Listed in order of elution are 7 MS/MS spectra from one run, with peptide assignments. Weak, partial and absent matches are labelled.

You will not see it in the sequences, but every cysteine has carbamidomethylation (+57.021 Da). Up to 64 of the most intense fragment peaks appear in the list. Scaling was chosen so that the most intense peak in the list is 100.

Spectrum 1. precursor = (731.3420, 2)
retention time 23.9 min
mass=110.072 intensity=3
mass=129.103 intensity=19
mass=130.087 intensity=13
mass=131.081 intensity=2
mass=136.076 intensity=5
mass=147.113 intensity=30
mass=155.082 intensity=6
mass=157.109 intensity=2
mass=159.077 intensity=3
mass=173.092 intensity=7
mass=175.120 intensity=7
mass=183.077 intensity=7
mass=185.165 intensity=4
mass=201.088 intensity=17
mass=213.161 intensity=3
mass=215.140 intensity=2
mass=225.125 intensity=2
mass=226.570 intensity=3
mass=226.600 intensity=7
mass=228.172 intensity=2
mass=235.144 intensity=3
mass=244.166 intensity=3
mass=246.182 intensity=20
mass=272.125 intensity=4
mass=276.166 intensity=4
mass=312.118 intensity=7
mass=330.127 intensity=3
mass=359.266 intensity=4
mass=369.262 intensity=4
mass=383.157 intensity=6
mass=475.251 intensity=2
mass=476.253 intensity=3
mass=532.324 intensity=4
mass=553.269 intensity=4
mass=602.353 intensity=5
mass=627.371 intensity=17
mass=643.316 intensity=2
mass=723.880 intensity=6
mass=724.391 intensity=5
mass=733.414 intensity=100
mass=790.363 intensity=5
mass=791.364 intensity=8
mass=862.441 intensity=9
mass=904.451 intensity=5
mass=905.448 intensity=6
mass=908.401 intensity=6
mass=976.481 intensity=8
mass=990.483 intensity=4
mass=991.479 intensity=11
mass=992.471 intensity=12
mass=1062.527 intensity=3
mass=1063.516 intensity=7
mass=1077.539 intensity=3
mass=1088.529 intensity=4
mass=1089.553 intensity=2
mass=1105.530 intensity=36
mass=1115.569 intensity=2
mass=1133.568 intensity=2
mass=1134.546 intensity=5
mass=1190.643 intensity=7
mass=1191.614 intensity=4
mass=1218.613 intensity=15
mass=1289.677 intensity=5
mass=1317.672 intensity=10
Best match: EAEAASLAEDAQQ(deam)K (confidence 0.45); EAEAASLAEDAQ(deam)QK (confidence 0.30)
The site of the modification is ambiguous.
Matched peaks, assuming the first: y1 (147.11), y4 (475.25), y7 (790.36), y9 (990.48), b2 (201.09), b3 (330.13), y1-H2O (129.10), y1-NH3 (130.09), b2-H2O (183.08), b3-H2O (312.12), b4-H2O (383.16), a2 (173.09)

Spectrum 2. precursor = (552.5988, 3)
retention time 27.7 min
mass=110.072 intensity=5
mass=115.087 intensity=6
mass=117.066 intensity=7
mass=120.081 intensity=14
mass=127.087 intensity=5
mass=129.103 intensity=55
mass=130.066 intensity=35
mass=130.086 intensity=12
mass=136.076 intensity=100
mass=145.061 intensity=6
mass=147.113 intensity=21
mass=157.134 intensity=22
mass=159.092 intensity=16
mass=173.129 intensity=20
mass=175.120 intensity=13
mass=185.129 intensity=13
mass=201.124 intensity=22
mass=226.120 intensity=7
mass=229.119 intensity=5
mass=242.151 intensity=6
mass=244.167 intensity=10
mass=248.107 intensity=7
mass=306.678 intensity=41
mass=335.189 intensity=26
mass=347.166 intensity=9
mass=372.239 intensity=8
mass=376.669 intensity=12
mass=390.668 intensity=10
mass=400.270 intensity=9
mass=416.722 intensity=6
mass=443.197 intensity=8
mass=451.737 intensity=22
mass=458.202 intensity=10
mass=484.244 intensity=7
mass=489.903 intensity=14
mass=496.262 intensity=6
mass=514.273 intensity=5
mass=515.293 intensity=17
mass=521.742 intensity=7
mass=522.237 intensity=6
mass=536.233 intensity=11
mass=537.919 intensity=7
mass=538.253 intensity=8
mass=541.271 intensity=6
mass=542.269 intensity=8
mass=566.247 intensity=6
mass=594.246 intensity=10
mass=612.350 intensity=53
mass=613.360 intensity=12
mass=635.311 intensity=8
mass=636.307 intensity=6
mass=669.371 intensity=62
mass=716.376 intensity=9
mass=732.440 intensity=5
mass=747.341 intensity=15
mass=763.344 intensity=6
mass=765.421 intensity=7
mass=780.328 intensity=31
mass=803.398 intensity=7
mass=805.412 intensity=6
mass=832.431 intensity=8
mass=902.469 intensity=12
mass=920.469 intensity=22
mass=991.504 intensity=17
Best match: no confident match

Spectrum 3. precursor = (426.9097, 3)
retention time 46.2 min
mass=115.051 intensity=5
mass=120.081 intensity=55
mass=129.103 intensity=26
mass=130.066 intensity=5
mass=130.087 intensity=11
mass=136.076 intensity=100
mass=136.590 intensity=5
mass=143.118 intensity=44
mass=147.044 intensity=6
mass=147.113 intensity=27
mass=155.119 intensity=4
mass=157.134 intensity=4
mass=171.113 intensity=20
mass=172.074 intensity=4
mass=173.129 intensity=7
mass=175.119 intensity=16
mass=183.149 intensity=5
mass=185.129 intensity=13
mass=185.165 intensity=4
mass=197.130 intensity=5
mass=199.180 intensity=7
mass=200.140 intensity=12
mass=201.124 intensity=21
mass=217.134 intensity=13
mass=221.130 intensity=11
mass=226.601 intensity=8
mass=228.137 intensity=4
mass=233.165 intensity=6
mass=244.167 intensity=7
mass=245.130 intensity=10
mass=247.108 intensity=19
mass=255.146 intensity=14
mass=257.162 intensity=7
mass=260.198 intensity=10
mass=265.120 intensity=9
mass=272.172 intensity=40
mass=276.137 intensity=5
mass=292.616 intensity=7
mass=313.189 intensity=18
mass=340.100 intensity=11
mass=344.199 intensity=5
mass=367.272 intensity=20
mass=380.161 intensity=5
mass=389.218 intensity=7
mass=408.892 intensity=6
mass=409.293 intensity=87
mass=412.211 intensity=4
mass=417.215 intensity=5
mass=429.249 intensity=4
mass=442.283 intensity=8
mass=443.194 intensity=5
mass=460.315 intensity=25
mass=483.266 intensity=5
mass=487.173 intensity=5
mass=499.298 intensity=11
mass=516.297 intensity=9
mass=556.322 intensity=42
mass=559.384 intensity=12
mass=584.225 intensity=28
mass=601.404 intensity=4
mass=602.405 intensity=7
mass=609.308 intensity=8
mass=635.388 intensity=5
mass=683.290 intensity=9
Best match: IFQYGLGGGIPR at M+1 (confidence 0.99)
Matched peaks: y1 (175.12), y2 (272.17), y2^2 (136.59), y4 (442.28), y5 (499.30), y6 (556.32), b3 (389.22), b5 (609.31), y2-NH3 (255.15), a2 (233.17), internal GGG (172.07), internal GLG (228.14), immonium F (120.08), immonium Y (136.08)

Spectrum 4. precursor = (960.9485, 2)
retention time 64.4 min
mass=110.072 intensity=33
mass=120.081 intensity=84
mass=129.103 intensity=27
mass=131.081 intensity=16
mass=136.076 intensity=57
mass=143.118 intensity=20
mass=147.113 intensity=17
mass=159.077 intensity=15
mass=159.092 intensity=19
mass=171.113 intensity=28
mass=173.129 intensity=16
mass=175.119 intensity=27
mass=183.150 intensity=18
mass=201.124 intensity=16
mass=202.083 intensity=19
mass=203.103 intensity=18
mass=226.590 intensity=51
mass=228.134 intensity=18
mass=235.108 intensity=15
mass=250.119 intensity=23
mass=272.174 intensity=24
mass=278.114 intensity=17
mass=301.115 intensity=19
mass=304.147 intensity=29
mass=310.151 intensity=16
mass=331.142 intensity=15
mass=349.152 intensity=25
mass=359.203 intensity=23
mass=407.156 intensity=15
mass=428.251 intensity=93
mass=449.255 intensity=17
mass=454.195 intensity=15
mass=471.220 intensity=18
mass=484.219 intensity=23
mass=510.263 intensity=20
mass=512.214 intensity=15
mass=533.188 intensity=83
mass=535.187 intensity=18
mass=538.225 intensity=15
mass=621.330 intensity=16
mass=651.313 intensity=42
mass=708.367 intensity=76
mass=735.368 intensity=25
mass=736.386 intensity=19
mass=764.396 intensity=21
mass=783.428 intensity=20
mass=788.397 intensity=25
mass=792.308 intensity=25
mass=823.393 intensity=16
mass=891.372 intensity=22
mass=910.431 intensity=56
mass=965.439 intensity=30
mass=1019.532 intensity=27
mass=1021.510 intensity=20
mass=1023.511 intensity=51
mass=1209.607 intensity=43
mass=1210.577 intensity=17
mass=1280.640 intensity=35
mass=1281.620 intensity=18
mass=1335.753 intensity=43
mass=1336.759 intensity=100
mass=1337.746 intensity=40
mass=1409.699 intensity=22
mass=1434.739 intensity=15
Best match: FSNYEAWLSDPTHIGPS (confidence 0.99)
Matched peaks: y2 (203.10), y5 (510.26), y7 (708.37), y8 (823.39), y9 (910.43), y10 (1023.51), y12 (1280.64), b2 (235.11), b3 (349.15), b4 (512.21), b3-H2O (331.14), a4 (484.22), internal NYE (407.16), immonium H (110.07), immonium F (120.08), immonium Y (136.08), immonium W (159.09)

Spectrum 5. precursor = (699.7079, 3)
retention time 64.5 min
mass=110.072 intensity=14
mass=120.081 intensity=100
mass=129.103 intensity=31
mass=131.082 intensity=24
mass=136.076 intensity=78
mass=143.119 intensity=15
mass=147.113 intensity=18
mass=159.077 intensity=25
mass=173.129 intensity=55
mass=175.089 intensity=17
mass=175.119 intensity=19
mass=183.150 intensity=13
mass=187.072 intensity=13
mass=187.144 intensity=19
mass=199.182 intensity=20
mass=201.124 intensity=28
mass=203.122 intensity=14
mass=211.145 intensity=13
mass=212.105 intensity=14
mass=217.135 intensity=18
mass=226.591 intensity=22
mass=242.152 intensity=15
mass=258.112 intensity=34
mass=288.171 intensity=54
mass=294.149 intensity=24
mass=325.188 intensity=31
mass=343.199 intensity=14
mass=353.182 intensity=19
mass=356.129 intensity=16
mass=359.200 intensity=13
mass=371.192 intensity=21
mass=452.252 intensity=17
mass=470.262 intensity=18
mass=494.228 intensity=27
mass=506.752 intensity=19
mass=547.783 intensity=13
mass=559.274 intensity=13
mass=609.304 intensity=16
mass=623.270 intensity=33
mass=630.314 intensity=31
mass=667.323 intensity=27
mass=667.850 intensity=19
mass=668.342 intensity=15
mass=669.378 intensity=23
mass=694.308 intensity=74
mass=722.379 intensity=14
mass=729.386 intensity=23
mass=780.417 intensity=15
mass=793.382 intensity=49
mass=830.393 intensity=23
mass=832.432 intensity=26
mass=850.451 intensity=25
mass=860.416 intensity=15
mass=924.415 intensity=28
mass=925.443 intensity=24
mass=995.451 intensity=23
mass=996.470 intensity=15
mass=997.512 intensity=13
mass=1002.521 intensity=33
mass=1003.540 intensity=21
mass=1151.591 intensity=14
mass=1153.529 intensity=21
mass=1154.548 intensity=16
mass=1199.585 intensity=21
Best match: RIENGVYLGPFGALTFEGR at M+1 (confidence 0.99)
Matched peaks: y1 (175.12), y5 (609.30), y6 (722.38), y8 (850.45), y9 (997.51), y10^2 (547.78), y11 (1151.59), b6 (669.38), b7 (832.43), b9 (1002.52), y6-NH3^2 (353.18), internal GAL (242.15), internal GALT (343.20), immonium F (120.08), immonium Y (136.08)

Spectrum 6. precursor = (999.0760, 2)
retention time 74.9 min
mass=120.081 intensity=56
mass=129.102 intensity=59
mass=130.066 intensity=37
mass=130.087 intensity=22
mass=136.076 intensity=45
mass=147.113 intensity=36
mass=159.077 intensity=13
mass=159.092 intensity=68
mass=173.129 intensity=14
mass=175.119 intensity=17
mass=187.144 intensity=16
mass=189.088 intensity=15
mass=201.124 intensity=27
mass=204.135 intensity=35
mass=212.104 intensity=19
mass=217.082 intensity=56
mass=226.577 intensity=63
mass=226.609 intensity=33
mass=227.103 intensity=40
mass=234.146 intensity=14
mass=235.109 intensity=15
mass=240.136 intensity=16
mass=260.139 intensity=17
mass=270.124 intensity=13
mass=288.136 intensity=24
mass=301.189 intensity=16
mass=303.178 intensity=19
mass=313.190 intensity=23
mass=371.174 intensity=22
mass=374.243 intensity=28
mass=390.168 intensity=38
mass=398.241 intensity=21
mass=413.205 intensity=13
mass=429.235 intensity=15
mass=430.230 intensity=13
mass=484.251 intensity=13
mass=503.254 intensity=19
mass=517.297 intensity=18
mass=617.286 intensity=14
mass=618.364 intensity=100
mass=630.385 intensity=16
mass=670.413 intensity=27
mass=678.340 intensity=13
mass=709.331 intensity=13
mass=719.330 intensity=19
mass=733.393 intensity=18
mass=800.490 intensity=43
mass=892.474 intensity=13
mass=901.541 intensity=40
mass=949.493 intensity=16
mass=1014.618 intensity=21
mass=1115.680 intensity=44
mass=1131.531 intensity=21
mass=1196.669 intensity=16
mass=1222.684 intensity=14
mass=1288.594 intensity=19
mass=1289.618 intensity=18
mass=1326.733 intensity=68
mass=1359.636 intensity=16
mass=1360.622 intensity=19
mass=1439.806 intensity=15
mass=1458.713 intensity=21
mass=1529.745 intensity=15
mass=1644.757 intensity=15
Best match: SLVEKLPELEILLTDGAR at M+1 (confidence 0.65)
Matched peaks: y1 (175.12), y3 (303.18), y12 (1326.73), y13 (1439.81), b2 (201.12), b4 (429.24), b6 (670.41), a2 (173.13)

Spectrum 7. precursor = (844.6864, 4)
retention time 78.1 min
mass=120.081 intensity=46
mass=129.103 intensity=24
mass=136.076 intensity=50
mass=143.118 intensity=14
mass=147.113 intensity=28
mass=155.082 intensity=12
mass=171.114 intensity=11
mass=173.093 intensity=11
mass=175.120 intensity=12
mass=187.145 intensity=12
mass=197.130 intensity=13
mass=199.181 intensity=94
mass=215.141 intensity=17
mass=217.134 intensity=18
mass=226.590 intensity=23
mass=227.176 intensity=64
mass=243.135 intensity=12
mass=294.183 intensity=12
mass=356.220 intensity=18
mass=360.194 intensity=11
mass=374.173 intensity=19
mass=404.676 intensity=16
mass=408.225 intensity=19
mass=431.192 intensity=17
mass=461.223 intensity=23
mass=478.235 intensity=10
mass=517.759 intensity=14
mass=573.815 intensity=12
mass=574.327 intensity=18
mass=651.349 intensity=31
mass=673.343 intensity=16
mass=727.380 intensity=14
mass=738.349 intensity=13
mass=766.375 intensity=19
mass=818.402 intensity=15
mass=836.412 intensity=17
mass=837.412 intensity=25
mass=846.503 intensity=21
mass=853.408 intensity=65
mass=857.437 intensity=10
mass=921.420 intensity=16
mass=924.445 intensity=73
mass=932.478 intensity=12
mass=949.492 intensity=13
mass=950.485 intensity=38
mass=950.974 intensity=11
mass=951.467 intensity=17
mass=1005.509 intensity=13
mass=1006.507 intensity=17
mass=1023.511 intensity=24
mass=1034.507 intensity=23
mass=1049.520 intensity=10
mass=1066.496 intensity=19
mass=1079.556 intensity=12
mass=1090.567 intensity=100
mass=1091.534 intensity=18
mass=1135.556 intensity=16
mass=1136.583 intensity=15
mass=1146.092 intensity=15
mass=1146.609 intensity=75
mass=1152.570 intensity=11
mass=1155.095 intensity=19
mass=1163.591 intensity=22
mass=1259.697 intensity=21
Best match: none found

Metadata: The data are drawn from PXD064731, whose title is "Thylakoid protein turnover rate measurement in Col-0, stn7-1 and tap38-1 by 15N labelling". The sample was prepared from Arabidopsis thaliana. Conditions of this sample: strain: Col-0; genotype: wild type; treatment: 15N metabolic labelling. The digesting enzyme was trypsin. The instrument was Orbitrap Exploris 240, and the fragmentation method was HCD.